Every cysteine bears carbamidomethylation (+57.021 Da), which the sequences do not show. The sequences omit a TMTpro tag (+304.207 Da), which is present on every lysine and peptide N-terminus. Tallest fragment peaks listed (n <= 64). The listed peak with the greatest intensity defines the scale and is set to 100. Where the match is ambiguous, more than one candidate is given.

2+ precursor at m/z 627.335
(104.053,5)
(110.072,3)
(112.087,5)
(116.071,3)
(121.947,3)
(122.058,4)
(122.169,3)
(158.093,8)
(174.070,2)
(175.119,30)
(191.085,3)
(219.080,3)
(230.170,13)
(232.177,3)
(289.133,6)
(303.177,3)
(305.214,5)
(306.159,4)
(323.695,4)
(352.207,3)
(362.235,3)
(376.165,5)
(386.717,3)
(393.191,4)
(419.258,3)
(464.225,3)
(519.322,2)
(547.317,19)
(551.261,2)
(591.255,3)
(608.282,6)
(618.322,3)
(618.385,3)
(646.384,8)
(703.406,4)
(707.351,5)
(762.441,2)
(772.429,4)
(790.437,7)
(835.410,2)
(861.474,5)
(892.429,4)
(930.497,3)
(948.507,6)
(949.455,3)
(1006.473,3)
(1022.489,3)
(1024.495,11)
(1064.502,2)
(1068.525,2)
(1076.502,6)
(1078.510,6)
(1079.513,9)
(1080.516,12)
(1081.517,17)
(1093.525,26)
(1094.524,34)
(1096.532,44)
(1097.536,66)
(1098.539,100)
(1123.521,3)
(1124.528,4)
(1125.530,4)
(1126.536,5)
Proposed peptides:
  GGQVGSASMR 0.99
Mods: only the fixed ones; Chemical formula: C44[13C]7H89N15[15N]2O17S; Calculated mass: 1252.6519 Da; Backbone bonds with an ion: 9 of 9; Residues whose order the peaks leave open: none
Interpreted peaks: 104.053 = imm M; 112.087 = imm R-NH3; 158.093 = y1-NH3; 175.119 = y1; 289.133 = y2-NH3; 305.214 = tag ion; 306.159 = y2; 362.235 = b1; 376.165 = y3-NH3; 393.191 = y3; 419.258 = b2; 464.225 = y4; 519.322 = a3; 547.317 = b3; 551.261 = y5; 591.255 = y6-NH3; 608.282 = y6; 618.322 = precursor-H2O++; 618.385 = a4; 646.384 = b4; 703.406 = b5; 707.351 = y7; 762.441 = a6; 772.429 = b6-H2O; 790.437 = b6; 835.410 = y8; 861.474 = b7; 892.429 = y9; 930.497 = b8-H2O; 948.507 = b8

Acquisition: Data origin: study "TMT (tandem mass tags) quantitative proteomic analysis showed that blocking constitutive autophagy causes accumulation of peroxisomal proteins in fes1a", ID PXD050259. Source species: Arabidopsis thaliana. Nine-day-old seedlings were lysed in SDT buffer, digested with trypsin by FASP, and 100 µg peptides per sample were TMT-labelled. The pooled peptides were fractionated and analysed by LC-MS/MS on a Q Exactive HF. Experimental condition: material: seedlings; medium: MS solid medium. Digestion of the proteins employed trypsin. Measured on Q Exactive HF (HCD).